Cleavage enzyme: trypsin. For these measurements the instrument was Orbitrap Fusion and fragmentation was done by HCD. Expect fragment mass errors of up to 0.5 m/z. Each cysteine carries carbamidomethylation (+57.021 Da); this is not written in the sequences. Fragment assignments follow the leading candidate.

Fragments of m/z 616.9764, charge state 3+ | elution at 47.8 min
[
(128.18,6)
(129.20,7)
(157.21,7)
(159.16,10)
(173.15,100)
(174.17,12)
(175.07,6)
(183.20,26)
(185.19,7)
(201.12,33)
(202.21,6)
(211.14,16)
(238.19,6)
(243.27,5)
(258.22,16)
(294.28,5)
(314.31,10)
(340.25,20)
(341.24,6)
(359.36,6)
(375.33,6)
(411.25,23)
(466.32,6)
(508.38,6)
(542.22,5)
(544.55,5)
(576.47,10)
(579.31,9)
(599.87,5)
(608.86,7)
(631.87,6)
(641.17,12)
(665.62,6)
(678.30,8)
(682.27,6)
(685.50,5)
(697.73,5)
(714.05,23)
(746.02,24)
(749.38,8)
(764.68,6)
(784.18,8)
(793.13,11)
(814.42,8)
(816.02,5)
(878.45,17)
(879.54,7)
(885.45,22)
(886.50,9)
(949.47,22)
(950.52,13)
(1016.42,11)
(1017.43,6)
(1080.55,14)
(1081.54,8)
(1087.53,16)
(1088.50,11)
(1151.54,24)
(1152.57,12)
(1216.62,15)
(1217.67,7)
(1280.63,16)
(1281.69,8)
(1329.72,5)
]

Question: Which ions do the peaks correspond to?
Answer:
  294.28 y2
  579.31 y4
  678.30 y5
  749.38 y6
  375.33 y6++
  878.45 y7
  949.47 y8
  1080.55 y9
  1151.54 y10
  576.47 y10++
  1280.63 y11
  641.17 y11++
  746.02 y13++
  201.12 b2
  258.22 b3
  714.05 b14++
  129.20 y1-H2O
  466.32 y8-H2O++
  631.87 y11-H2O++
  816.02 y15-H2O++
  183.20 b2-H2O
  173.15 a2
  879.54 y7 13C
  950.52 y8 13C
  1081.54 y9 13C
  1152.57 y10 13C
  1281.69 y11 13C

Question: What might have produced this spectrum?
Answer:
1. SLGTPLEAMAEAVREM(+15.99)K [firm]

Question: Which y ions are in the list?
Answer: y2, y4, y5, y6, y7, y8, y9, y10, y11 and y13.